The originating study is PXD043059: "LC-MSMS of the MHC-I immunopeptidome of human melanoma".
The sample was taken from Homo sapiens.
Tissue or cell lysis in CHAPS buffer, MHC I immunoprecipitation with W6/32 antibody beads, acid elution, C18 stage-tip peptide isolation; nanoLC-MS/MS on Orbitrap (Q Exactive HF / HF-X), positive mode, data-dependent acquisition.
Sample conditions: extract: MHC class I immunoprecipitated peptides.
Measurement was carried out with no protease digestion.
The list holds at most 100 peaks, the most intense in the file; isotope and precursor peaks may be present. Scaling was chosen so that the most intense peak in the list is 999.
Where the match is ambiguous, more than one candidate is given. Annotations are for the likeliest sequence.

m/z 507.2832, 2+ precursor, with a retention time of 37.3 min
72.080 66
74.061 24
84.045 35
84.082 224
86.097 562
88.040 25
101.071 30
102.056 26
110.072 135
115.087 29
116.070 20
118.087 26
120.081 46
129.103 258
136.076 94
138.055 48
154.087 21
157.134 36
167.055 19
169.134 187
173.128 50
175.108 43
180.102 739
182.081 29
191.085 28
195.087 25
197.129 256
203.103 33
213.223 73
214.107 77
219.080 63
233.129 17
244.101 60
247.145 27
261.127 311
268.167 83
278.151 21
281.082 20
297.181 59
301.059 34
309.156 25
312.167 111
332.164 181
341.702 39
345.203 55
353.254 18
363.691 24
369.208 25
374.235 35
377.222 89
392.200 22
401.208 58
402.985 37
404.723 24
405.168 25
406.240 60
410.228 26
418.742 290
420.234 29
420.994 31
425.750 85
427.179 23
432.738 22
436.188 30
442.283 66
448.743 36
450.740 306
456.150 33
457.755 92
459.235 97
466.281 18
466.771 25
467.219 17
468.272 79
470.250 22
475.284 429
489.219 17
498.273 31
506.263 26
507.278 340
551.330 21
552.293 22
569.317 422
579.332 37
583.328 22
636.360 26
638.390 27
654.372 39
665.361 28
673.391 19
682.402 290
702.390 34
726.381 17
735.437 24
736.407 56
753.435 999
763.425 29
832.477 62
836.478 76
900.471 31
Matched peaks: 118.087 y(1), 175.108 y(2), 312.167 y(3), 468.272 y(4), 569.317 y(5), 682.402 y(6), 341.702 y(6)(2+), 753.435 y(7), 377.222 y(7)(2+), 900.471 y(8), 450.740 y(8)(2+), 261.127 b(2), 332.164 b(3), 702.390 b(6), 420.234 b(7)(2+), 448.743 b(8)(2+), 552.293 y(5)-NH3, 735.437 y(7)-H2O, 736.407 y(7)-NH3, 836.478 y(8)-CH4SO, 418.742 y(8)-CH4SO(2+), 197.129 b(2)-CH4SO, 268.167 b(3)-CH4SO, 832.477 b(8)-CH4SO, 233.129 a(2), 475.284 p-CH4SO(2+), 498.273 p-H2O(2+), 191.085 internal M(+15.99)A-CO, 195.087 internal HG, 219.080 internal M(+15.99)A, 72.080 Imm-V, 74.061 Imm-T, 86.097 Imm-L/I, 110.072 Imm-H
Proposed peptides:
#1 LM(+15.99)AITRHGV (prob. 99%)
Modified residues: oxidation on M2
Chemical formula: C43H76N14O12S
Explained intensity: 57%
Bond coverage: 8 of 8
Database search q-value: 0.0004
Protein: DNA-directed RNA polymerase II subunit RPB1 (POLR2A, P24928)
Organism: Homo sapiens
Residues whose order the peaks leave open: none